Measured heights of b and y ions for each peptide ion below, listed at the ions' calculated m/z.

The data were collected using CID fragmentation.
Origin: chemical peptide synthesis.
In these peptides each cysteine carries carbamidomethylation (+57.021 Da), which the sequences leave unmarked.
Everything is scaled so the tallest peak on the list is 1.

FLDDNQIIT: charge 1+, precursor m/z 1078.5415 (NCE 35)
376.187(0.02) "b3"
474.292(0.01) "y4"
491.214(0.04) "b4"
588.335(0.05) "y5"
605.257(0.05) "b5"
733.315(0.21) "b6"
818.389(0.07) "y7"
846.399(0.75) "b7"
931.473(0.07) "y8"
959.483(1.00) "b8"

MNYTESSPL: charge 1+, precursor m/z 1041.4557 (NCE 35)
409.154(0.02) "b3"
532.261(0.02) "y5"
633.309(0.10) "y6"
639.244(0.15) "b5"
726.276(0.12) "b6"
796.372(0.59) "y7"
813.308(1.00) "b7"
910.361(0.04) "b8"

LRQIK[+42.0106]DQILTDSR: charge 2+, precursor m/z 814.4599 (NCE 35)
262.151(0.32) "y2"
270.192(0.02) "b2"
377.178(0.01) "y3"
398.251(0.01) "b3"
398.737(0.01) "b6²⁺"
478.226(0.02) "y4"
511.335(0.01) "b4"
591.310(0.03) "y5"
626.375(0.01) "b10²⁺"
681.441(0.05) "b5"
683.888(0.01) "b11²⁺"
704.394(0.02) "y6"
757.918(0.03) "y12²⁺"
796.468(0.81) "b6"
832.452(0.38) "y7"
924.526(0.03) "b7"
947.479(0.08) "y8"
1037.610(0.06) "b8"
1117.585(0.05) "y9"
1150.694(0.07) "b9"
1230.669(0.03) "y10"
1251.742(0.03) "b10"
1358.727(0.04) "y11"
1366.769(1.00) "b11"
1453.801(0.03) "b12"

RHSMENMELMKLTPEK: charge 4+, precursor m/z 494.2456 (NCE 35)
147.113(0.12) "y1"
171.418(0.06) "b4³⁺"
187.108(0.09) "y3²⁺"
191.103(0.15) "b3²⁺"
252.447(0.03) "b6³⁺"
256.624(0.12) "b4²⁺"
276.155(0.09) "y2"
294.167(0.47) "b2"
296.127(0.03) "b7³⁺"
320.525(0.03) "y8³⁺"
321.145(0.35) "b5²⁺"
339.141(0.09) "b8³⁺"
358.221(0.18) "y6²⁺"
363.539(0.32) "y9³⁺"
373.208(0.41) "y3"
376.836(0.06) "b9³⁺"
378.166(0.59) "b6²⁺"
381.199(0.59) "b3"
407.219(0.12) "y10³⁺"
420.516(0.06) "b10³⁺"
423.741(0.18) "y7²⁺"
443.687(0.24) "b7²⁺"
445.233(0.18) "y11³⁺"
463.214(0.15) "b11³⁺"
474.256(0.32) "y4"
480.283(0.71) "y8²⁺"
488.248(0.41) "y12³⁺"
500.909(0.03) "b12³⁺"
508.208(0.44) "b8²⁺"
512.240(0.24) "b4"
531.928(0.26) "y13³⁺"
534.591(0.09) "b13³⁺"
544.805(0.29) "y9²⁺"
560.938(0.29) "y14³⁺"
564.750(0.50) "b9²⁺"
566.942(0.09) "b14³⁺"
587.340(0.44) "y5"
606.625(0.03) "y15³⁺"
610.325(0.82) "y10²⁺"
630.270(0.15) "b10²⁺"
641.282(0.38) "b5"
667.346(1.00) "y11²⁺"
694.318(0.09) "b11²⁺"
715.435(0.26) "y6"
731.868(0.79) "y12²⁺"
750.860(0.03) "b12²⁺"
755.325(0.15) "b6"
797.388(0.35) "y13²⁺"
801.383(0.32) "b13²⁺"
840.904(0.06) "y14²⁺"
846.475(0.09) "y7"
886.366(0.03) "b7"
1015.408(0.06) "b8"

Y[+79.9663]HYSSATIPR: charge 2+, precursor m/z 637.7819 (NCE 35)
272.172(0.26) "y2"
359.615(0.02) "b5²⁺"
381.096(0.87) "b2"
385.256(0.08) "y3"
486.303(0.09) "y4"
502.200(0.01) "b8²⁺"
516.267(0.23) "y9²⁺"
544.159(0.37) "b3"
557.341(0.13) "y5"
631.191(0.04) "b4"
644.373(0.10) "y6"
718.223(0.02) "b5"
731.405(0.63) "y7"
789.260(0.04) "b6"
890.308(0.03) "b7"
894.468(1.00) "y8"
1003.392(0.17) "b8"
1031.527(0.01) "y9"
1100.445(0.02) "b9"

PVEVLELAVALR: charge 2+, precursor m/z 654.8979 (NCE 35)
197.128(0.10) "b2"
288.203(0.22) "y2"
326.171(0.41) "b3"
359.240(0.44) "y3"
425.239(0.51) "b4"
442.782(0.01) "y8²⁺"
458.309(0.72) "y4"
492.316(0.06) "y9²⁺"
529.346(0.74) "y5"
538.324(0.44) "b5"
556.837(0.02) "y10²⁺"
606.372(0.05) "y11²⁺"
642.430(0.47) "y6"
667.366(0.24) "b6"
771.472(1.00) "y7"
780.450(0.45) "b7"
851.487(0.63) "b8"
884.556(0.96) "y8"
950.556(0.36) "b9"
983.625(0.45) "y9"
1021.593(0.28) "b10"
1112.667(0.78) "y10"
1134.677(0.09) "b11"
1211.736(0.06) "y11"

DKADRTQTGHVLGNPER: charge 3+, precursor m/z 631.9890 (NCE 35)
244.129(0.01) "b2"
315.166(0.01) "b3"
401.214(0.07) "y3"
430.193(0.08) "b4"
458.728(0.02) "b8²⁺"
461.249(0.09) "y8²⁺"
487.239(0.02) "b9²⁺"
489.759(0.03) "y9²⁺"
515.257(0.08) "y4"
540.283(0.03) "y10²⁺"
555.768(0.82) "b10²⁺"
572.279(0.53) "y5"
586.294(0.07) "b5"
604.313(0.19) "y11²⁺"
605.302(0.67) "b11²⁺"
654.836(0.02) "y12²⁺"
661.844(0.38) "b12²⁺"
685.363(1.00) "y6"
687.342(0.03) "b6"
690.355(0.09) "b13²⁺"
732.887(0.25) "y13²⁺"
747.376(0.17) "b14²⁺"
784.431(0.45) "y7"
790.400(0.06) "y14²⁺"
795.903(0.02) "b15²⁺"
815.401(0.03) "b7"
825.919(0.48) "y15²⁺"
860.424(0.21) "b16²⁺"
916.448(0.02) "b8"
921.490(0.03) "y8"
973.470(0.09) "b9"
978.512(0.03) "y9"
1110.529(0.02) "b10"

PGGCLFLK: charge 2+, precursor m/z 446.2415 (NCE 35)
147.113(0.14) "y1"
155.081(0.07) "b2"
212.103(0.04) "b3"
260.197(0.13) "y2"
372.134(0.10) "b4"
407.265(0.12) "y3"
485.218(0.14) "b5"
520.349(0.06) "y4"
632.286(0.31) "b6"
680.380(0.05) "y5"
737.401(0.39) "y6"
745.370(0.27) "b7"
794.423(1.00) "y7"

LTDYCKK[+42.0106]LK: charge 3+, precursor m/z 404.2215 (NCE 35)
215.139(0.08) "b2"
441.249(0.11) "y6²⁺"
498.763(0.79) "y7²⁺"
549.287(1.00) "y8²⁺"

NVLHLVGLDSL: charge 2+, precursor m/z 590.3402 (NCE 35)
214.119(0.05) "b2"
219.134(0.10) "y2"
327.203(0.02) "b3"
334.161(0.30) "y3"
423.763(0.02) "b8²⁺"
427.243(0.03) "y8²⁺"
447.245(0.04) "y4"
464.262(0.04) "b4"
481.277(0.07) "b9²⁺"
483.785(0.01) "y9²⁺"
504.266(0.31) "y5"
524.793(0.46) "b10²⁺"
533.319(0.06) "y10²⁺"
577.346(0.12) "b5"
603.335(0.04) "y6"
676.414(0.54) "b6"
716.419(0.03) "y7"
733.436(0.09) "b7"
846.520(1.00) "b8"
853.478(0.05) "y8"
961.547(0.23) "b9"
966.562(0.18) "y9"
1048.579(0.05) "b10"

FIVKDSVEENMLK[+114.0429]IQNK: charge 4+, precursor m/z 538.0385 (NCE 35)
261.160(0.09) "b2"
372.722(0.05) "y5²⁺"
389.214(0.02) "y3"
395.229(0.01) "b7²⁺"
429.264(0.03) "y6²⁺"
459.750(0.02) "b8²⁺"
487.257(0.02) "y11³⁺"
494.784(0.02) "y7²⁺"
502.298(0.08) "y4"
516.268(0.04) "y12³⁺"
551.805(0.02) "y8²⁺"
554.610(0.01) "y13³⁺"
581.293(0.05) "b10²⁺"
597.309(0.05) "y14³⁺"
616.327(0.05) "y9²⁺"
630.331(1.00) "y15³⁺"
646.813(0.05) "b11²⁺"
668.026(0.11) "y16³⁺"
680.848(0.12) "y10²⁺"
690.382(0.04) "b6"
703.355(0.02) "b12²⁺"
744.436(0.05) "y5"
789.451(0.02) "b7"
824.424(0.01) "b13²⁺"
831.412(0.04) "y13²⁺"
857.520(0.02) "y6"